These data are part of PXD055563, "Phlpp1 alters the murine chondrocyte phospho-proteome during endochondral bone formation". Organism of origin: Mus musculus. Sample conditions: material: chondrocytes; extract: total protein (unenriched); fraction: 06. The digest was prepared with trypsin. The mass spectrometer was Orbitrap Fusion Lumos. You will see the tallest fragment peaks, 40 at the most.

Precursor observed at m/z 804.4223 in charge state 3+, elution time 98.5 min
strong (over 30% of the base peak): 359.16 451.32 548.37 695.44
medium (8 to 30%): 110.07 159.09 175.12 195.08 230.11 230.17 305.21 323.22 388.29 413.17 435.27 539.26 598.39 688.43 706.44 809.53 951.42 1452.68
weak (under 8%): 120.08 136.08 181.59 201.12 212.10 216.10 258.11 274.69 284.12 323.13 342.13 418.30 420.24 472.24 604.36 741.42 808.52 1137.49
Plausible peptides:
1. NPQAQPGEEWLQVDLGTPK(tmtpro) (probable, 90%)
Modifications: a TMTpro tag on K19
Chemical formula: C101[13C]7H168N26[15N]2O34
Calculated monoisotopic mass: 2410.2453 Da
Precursor mass error: -0.1 ppm
Bonds covered: 7 of 18
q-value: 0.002
Protein's organism: Mus musculus
Order not fixed by the main ion series: N1-P2, Q3-Q5, P6-E9, L11-L15, G16-T17
Fragment assignments: 451.32 y1; 548.37 y2; 274.69 y2++; 706.44 y4; 212.10 b2; 539.26 b5; 951.42 b9; 1137.49 b10; 688.43 y4-H2O; 195.08 b2-NH3; 323.13 b3-NH3; 284.12 int. PGE; 413.17 int. PGEE; 159.09 W immonium; 305.21 whole tag